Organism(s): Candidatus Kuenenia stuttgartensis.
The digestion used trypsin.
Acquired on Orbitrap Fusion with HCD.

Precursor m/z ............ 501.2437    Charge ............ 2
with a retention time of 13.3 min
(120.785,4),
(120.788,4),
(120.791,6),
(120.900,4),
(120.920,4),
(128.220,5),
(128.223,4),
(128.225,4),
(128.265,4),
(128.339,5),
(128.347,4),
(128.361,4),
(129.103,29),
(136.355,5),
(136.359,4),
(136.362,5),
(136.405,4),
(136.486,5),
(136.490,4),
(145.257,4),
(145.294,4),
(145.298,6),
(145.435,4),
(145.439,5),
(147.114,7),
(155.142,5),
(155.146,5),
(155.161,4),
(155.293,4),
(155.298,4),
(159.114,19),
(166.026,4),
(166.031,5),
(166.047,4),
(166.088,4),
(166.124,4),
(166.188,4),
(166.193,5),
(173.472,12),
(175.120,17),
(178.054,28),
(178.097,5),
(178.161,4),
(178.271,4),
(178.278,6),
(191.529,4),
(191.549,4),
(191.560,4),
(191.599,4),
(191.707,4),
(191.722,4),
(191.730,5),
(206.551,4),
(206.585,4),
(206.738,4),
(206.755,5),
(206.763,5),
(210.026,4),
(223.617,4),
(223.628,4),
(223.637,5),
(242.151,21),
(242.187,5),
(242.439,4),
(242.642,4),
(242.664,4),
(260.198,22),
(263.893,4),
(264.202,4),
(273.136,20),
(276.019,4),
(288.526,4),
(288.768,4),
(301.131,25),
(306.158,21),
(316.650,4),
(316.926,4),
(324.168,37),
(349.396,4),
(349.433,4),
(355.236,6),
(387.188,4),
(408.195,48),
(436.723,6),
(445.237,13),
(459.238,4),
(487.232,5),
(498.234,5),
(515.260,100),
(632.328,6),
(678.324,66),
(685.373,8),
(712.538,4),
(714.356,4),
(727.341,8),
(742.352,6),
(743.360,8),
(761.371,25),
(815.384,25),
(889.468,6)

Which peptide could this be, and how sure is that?
SVHYPQDR [95%]

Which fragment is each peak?
a_2 = 159.11, y_1 = 175.12, b_3-H2O = 306.16, b_3 = 324.17, y_6 2+ = 408.20, a_4 = 459.24, b_4 = 487.23, y_4-NH3 = 498.23, y_4 = 515.26, y_5 = 678.32, y_6 = 815.38